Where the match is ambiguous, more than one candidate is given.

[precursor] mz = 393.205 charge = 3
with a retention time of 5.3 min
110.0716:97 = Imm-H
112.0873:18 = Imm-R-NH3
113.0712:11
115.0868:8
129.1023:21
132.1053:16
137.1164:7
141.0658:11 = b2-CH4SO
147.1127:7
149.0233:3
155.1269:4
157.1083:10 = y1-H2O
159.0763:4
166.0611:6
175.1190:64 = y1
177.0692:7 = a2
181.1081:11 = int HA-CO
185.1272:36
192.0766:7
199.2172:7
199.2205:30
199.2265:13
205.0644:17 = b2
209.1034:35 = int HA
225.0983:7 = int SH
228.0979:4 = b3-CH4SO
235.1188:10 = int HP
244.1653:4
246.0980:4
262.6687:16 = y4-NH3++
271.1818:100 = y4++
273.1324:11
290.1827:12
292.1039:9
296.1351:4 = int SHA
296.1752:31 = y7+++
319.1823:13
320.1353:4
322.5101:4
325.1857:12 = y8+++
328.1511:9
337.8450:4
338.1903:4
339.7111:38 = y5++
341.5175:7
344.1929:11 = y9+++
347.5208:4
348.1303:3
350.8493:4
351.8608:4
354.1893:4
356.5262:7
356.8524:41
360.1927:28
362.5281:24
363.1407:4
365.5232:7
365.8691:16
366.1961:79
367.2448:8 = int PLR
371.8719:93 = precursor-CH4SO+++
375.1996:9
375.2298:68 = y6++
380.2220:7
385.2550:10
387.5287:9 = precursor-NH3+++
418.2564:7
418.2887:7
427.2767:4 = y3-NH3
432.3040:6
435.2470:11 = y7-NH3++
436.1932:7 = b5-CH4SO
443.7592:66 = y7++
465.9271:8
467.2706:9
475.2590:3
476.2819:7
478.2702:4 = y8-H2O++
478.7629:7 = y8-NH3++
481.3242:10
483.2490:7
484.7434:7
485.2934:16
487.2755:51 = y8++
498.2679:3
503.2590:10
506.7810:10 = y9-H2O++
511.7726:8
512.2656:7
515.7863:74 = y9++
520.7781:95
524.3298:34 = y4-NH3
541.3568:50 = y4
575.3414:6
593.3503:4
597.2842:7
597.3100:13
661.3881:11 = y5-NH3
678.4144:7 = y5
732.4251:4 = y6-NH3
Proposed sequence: M[Oxidation]GSHAHPLRR [firm]
Modifications: oxidation on M1
Elemental formula: C48H80N20O13S
Monoisotopic mass: 1176.5934 Da
Species: Homo sapiens
Neutral mass: 1176.593 Da

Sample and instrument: Source organism: Homo sapiens. The peptides come from proteins digested with trypsin. Ions fragmented via HCD.